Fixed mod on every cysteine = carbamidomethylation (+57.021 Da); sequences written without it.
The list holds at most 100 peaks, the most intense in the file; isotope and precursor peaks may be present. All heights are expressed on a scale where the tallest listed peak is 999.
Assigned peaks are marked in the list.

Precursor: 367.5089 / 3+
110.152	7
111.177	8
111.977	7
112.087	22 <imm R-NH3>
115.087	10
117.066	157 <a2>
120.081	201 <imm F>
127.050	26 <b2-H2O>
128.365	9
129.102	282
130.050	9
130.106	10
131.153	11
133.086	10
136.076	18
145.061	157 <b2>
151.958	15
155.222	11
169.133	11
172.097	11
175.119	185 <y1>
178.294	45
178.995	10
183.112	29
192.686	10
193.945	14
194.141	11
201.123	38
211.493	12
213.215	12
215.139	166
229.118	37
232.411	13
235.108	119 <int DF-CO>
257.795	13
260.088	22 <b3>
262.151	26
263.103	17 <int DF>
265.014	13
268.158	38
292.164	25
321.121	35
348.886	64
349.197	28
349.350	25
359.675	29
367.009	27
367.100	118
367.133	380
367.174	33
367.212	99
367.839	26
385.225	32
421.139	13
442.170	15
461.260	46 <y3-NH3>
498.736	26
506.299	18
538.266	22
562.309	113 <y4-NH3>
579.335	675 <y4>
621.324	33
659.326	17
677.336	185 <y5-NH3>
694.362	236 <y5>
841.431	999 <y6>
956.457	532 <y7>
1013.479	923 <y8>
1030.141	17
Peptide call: SGDFDTFRR
Match probability: 99%
PTMs: none | Calculated monoisotopic mass: 1099.5047 Da | Precursor error: +0.2 ppm | Cleavages seen: 6 of 8 | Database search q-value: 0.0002 | Precursor neutral mass: 1099.505 Da | Residues the ladder does not order: T6-R8

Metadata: The digest was prepared with trypsin. Instrument used: Orbitrap Fusion Lumos. Multiply charged fragments may be listed at their singly charged m/z, since the data were charge-deconvoluted.